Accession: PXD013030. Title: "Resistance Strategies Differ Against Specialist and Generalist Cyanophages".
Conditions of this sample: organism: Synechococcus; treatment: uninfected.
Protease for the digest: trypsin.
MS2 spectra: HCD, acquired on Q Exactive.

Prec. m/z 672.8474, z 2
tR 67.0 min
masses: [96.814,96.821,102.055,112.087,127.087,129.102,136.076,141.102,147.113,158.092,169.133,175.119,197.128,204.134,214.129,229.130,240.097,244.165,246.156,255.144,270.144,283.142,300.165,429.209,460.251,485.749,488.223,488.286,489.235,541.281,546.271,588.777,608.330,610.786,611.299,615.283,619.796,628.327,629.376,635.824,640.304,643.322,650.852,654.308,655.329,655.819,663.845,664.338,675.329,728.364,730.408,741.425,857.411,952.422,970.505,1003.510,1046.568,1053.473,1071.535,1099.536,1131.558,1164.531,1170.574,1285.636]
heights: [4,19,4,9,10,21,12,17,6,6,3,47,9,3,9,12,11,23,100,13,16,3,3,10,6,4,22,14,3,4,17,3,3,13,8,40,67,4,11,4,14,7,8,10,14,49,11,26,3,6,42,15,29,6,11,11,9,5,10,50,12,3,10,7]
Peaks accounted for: 246.16 = y2 | 1099.54 = b9 | 175.12 = y1 | 730.41 = y6 | 615.28 = b5 | 857.41 = b7 | 664.34 = precursor-NH3++ | 488.29 = y4 | 229.13 = y2-NH3 | 1131.56 = y10 | 663.85 = precursor-H2O++ | 1003.51 = y9 | 429.21 = b7++ | 1170.57 = b10 | 1071.54 = a9 | 112.09 = imm(R-NH3) | 214.13 = b1 | 158.09 = y1-NH3 | 728.36 = b6 | 102.06 = imm(E) | 485.75 = b8++
Peptide: [Carbamidomethyl]-RQASDIEIEAR (80%)
Observed mass: 1343.680 Da